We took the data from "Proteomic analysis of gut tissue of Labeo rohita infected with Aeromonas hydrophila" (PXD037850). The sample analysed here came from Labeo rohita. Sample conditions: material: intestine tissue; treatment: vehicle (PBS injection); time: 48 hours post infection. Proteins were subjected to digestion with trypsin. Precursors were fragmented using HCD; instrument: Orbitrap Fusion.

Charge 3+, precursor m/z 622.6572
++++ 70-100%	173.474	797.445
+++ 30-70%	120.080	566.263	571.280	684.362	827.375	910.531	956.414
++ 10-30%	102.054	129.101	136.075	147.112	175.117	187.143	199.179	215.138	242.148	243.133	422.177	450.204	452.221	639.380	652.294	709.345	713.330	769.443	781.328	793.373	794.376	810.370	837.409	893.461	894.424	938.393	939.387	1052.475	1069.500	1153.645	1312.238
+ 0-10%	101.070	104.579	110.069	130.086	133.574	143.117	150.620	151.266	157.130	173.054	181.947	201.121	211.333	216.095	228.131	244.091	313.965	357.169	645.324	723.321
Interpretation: (+43.01)-LREELLLENFNNYR
Match probability: 80%
Other contenders: n/a
Precursor neutral mass: 1864.950 Da
Labelled peaks:
immonium E: 102.054
immonium F: 120.080
a(1): 129.101
immonium Y: 136.075
y(1): 175.117
internal-EL-CO: 215.138
internal-EN-CO: 216.095
internal-EL: 243.133
internal-EN: 244.091
y(5)++: 357.169
y(3): 452.221
y(4): 566.263
b(4): 571.280
b(5): 684.362
y(5): 713.330
b(6): 797.445
y(6): 827.375
b(13)-H2O++: 837.409
b(7): 910.531
y(7)-NH3: 939.387
y(7): 956.414
y(8)-NH3: 1052.475
y(8): 1069.500